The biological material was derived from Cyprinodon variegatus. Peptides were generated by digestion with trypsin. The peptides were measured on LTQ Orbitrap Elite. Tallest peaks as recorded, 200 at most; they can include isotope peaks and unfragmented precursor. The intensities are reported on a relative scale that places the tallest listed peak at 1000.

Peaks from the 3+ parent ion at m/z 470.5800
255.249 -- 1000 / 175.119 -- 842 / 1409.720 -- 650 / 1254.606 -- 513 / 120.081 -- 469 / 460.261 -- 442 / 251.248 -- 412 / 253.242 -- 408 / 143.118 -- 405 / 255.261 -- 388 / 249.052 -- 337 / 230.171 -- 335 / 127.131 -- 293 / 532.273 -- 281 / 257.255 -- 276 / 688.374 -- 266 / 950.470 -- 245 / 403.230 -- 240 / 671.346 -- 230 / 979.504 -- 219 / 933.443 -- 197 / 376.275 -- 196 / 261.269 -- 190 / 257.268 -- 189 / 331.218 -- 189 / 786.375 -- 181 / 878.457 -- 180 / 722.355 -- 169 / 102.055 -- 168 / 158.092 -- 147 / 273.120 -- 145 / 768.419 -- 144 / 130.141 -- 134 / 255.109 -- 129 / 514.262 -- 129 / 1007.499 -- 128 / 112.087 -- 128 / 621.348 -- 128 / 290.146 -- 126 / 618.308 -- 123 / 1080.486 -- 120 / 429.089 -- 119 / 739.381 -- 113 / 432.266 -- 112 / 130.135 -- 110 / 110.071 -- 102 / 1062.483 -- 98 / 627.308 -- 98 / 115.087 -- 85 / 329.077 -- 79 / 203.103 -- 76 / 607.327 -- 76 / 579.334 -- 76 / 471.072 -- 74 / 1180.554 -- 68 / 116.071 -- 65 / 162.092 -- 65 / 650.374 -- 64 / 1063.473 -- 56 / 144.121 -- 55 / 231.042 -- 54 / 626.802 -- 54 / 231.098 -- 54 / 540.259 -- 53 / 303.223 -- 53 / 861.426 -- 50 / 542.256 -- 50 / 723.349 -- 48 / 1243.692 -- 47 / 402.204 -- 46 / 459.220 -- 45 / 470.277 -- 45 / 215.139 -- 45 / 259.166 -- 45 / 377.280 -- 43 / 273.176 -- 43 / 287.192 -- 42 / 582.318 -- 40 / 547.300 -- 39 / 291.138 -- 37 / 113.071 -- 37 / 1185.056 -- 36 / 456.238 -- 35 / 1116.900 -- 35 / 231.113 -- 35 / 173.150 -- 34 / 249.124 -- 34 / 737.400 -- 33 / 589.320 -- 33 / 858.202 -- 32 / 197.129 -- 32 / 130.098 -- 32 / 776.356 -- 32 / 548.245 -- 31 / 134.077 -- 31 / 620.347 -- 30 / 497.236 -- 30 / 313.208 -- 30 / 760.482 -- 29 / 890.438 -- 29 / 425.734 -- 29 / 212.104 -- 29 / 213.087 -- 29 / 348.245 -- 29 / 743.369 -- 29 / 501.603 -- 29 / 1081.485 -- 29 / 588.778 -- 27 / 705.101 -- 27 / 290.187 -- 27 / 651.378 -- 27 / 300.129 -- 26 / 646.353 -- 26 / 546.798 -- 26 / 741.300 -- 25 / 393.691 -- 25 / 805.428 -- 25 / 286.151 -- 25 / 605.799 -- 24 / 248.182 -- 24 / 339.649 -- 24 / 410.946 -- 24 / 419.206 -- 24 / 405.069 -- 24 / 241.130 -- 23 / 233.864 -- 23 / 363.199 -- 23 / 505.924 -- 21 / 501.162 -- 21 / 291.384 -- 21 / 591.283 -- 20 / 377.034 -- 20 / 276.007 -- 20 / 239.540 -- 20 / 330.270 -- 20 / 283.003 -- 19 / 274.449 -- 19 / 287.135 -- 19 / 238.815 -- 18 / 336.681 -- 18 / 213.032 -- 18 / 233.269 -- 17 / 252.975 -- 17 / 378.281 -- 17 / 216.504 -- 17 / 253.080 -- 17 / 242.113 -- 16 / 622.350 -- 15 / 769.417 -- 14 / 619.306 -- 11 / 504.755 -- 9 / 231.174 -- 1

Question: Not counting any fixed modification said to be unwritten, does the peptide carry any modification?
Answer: Yes, the peptide has a TMT 6/10/11-plex tag on the N-terminus.

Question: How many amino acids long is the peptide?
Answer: 9 residues.

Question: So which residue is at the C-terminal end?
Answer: The residue is arginine (R).

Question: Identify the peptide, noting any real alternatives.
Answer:
- [TMT6plex]-TEFDREIDR: 99%

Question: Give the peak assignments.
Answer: 102.055 = immonium E; 112.087 = immonium R-NH3; 120.081 = immonium F; 127.131 = reporter; 130.135 = reporter; 130.141 = reporter; 158.092 = y1-NH3; 175.119 = y1; 230.171 = intact tag; 273.120 = y2-NH3; 290.146 = y2; 303.223 = a1; 331.218 = b1; 393.691 = y6-NH3++; 402.204 = y6++; 403.230 = y3; 419.206 = FDR internal; 432.266 = a2; 460.261 = b2; 514.262 = y4-H2O; 532.273 = y4; 540.259 = y8++; 548.245 = EFDR internal; 579.334 = a3; 589.320 = b3-H2O; 607.327 = b3; 618.308 = b8++; 671.346 = y5-NH3; 688.374 = y5; 722.355 = b4; 786.375 = y6-NH3; 861.426 = b5-NH3; 878.457 = b5; 933.443 = y7-NH3; 950.470 = y7; 979.504 = a6; 1007.499 = b6; 1062.483 = y8-NH3; 1409.720 = precursor